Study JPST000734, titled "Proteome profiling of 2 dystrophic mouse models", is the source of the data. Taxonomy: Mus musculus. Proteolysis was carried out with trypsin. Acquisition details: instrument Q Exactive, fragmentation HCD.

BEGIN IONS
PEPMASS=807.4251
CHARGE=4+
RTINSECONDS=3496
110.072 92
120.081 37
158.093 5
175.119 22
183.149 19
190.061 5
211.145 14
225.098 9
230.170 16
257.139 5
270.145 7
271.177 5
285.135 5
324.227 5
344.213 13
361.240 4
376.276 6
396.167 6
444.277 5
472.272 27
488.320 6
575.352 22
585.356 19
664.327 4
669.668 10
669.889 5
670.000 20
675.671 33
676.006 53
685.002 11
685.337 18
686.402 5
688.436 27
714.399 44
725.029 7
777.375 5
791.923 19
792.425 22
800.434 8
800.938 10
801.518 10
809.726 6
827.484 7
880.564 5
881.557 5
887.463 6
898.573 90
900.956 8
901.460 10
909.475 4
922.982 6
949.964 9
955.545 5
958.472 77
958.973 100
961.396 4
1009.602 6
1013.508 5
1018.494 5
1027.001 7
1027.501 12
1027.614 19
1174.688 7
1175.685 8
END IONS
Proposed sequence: [TMT6plex]-NQLEIQNLREDW[Dioxidation]DHFEPLLSSLLR (probable)
PTMs: a TMT 6/10/11-plex tag on the N-terminus and dioxidation on W12
Formula: C140[13C]4H225N38[15N]O45
Monoisotopic mass: 3225.6621 Da
Mass error: +2.8 ppm
Intensity explained: 79%
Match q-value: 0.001
Protein: Pyruvate dehydrogenase phosphatase regulatory subunit, mitochondrial (Pdpr, Q7TSQ8)
Measured neutral mass: 3225.671 Da
Marked peaks: 175.119 -> y1+ +R; 488.320 -> y4+ +SLL; 575.352 -> y5+ +S; 688.436 -> y6+ +L; 801.518 -> y7+ +L; 898.573 -> y8+ +P; 1027.614 -> y9+ +E; 1174.688 -> y10+ +F; 344.213 -> b1+ +[TMT6plex]-N; 472.272 -> b2+ +Q; 585.356 -> b3+ +L; 714.399 -> b4+ +E; 827.484 -> b5+ +I; 955.545 -> b6+ +Q; 669.889 -> b9++ +NLR; 791.923 -> b11++ +ED; 900.956 -> b12++ +W[Dioxidation]; 958.472 -> b13++ +D; 1027.001 -> b14++ +H; 685.002 -> b14+++; 158.093 -> y1-NH3+; 271.177 -> y2-NH3+; 880.564 -> y8-H2O+; 1009.602 -> y9-H2O+; 949.964 -> b13-NH3++; 1018.494 -> b14-NH3++; 444.277 -> a2+; 686.402 -> a4+; 183.149 -> internal PL-CO; 211.145 -> internal PL; 257.139 -> internal HF-CO; 285.135 -> internal HF; 324.227 -> internal PLL; 110.072 -> imm H; 120.081 -> imm F; 230.170 -> cleaved tag; 685.337 -> b14+++ isotope; 792.425 -> b11++ isotope; 901.460 -> b12++ isotope; 958.973 -> b13++ isotope; 1027.501 -> b14++ isotope; 1175.685 -> y10+ isotope